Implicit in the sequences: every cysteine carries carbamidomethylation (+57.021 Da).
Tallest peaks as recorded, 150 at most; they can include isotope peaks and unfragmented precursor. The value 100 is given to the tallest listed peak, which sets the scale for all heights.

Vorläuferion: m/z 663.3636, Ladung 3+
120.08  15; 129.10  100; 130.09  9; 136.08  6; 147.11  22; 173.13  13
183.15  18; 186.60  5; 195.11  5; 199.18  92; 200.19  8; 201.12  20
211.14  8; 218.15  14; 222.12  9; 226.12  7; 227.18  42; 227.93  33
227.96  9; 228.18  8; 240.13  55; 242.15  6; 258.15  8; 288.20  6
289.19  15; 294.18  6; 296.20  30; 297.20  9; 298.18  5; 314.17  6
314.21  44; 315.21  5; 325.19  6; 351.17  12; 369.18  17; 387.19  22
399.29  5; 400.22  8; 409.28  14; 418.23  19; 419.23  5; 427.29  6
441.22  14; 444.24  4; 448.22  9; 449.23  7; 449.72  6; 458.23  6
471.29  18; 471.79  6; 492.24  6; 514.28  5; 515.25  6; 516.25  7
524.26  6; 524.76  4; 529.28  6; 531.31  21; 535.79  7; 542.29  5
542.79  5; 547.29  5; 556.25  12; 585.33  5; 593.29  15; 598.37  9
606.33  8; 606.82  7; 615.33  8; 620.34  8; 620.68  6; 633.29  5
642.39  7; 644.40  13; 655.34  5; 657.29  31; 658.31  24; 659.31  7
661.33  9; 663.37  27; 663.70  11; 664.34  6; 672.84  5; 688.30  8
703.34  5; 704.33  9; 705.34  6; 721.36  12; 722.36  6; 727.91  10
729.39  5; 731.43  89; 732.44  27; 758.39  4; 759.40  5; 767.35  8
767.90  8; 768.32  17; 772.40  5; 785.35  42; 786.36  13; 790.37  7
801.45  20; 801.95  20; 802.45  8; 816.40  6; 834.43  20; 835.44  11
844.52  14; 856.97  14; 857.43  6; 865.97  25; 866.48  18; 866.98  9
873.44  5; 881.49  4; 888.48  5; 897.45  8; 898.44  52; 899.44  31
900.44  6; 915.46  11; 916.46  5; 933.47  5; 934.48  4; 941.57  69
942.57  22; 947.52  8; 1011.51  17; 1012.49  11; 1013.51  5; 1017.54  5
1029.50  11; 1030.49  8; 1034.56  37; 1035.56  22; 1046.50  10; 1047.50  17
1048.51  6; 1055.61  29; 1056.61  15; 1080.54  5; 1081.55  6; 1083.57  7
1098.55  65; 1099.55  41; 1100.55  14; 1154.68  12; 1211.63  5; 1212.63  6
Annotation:
147.11,y1
218.15,y2
289.19,y3
418.23,y4
531.31,y5
644.40,y6
731.43,y7
844.52,y8
941.57,y9
471.29,y9^2
1055.61,y10
1154.68,y11
727.91,y14^2
801.45,y15^2
865.97,y16^2
258.15,b2
387.19,b3
933.47,b8
1047.50,b9
524.26,b9^2
672.84,b12^2
729.39,b13^2
129.10,y1-18
130.09,y1-17
201.12,y2-17
400.22,y4-18
856.97,y16-18^2
240.13,b2-18
369.18,b3-18
516.25,b4-18
688.30,b6-18
816.40,b7-18
915.46,b8-18
458.23,b8-18^2
1029.50,b9-18
515.25,b9-18^2
296.20,int. LSI-18
298.18,int. PLS
314.17,int. LEA
314.21,int. LSI
325.19,int. NPL
427.29,int. LSIL
448.22,int. FGDK
120.08,imm F
315.21,int. LSI 13C
471.79,y9^2 13C
524.76,b9^2 13C
732.44,y7 13C
801.95,y15^2 13C
802.45,y15^2 13C2
916.46,b8-18 13C
934.48,b8 13C
942.57,y9 13C
1048.51,b9 13C
1056.61,y10 13C
Leading candidate: EKEFGDKVNPLSILEAAK (confident)
Modifications: none
Monoisotopic mass: 1987.0626 Da
Error: +3.2 ppm
Cleavages seen: 14 of 17
Protein match: Peroxiredoxin-like 2A (Fam213a, G5BGY0)
Position in protein: 200-217
Observed mass: 1987.069 Da
Order not fixed by the main ion series: E1-K2, G5-K7

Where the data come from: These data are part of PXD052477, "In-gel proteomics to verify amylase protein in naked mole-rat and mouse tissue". Species listed for the study: Mus musculus and Heterocephalus glaber. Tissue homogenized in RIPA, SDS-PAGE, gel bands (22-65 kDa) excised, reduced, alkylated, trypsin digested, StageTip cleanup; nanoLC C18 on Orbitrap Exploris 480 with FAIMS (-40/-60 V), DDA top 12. The sample: extract: in-gel tryptic digest. For digestion, trypsin was used. MS/MS on Orbitrap Exploris 480, fragmentation by HCD.